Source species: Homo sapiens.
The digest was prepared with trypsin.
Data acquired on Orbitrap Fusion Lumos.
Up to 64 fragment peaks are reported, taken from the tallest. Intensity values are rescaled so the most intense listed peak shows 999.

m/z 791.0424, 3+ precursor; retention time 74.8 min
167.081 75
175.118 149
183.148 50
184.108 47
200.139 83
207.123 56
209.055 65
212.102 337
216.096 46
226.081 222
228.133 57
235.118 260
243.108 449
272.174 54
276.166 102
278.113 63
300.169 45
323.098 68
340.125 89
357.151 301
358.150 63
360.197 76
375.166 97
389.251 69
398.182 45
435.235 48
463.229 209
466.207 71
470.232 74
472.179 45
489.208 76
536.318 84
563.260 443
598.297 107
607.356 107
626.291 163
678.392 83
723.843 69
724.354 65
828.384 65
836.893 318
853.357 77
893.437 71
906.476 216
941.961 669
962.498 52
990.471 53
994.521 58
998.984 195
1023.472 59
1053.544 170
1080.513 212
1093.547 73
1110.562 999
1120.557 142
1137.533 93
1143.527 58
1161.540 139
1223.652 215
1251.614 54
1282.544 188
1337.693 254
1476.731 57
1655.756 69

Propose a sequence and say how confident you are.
{"PNYNPLPEERPGGFAWGEGQR": "almost certain"}

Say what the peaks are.
y1 (175.118), a2 (184.108), b2 (212.102), b3-H2O (357.151), y3 (360.197), b3 (375.166), b4-NH3 (472.179), b4 (489.208), y13++ (723.843), y15-NH3++ (828.384), y15++ (836.893), y16++ (893.437), y18-NH3++ (990.471), y18++ (998.984), y19++ (1080.513), y20++ (1137.533), y11-H2O (1143.527), y11 (1161.540), y15-NH3 (1655.756)

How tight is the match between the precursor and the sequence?
Calculation gives m/z 791.0453, hence an error of -3.7 ppm.

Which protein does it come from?
Derlin-2 (DERL2, Q9GZP9), residues 216 to 236.

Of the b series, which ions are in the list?
b2, b3 and b4.

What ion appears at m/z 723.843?
m/z 723.843 is identified as y13++, representing the last 13 residues (ERPGGFAWGEGQR), charge 2+.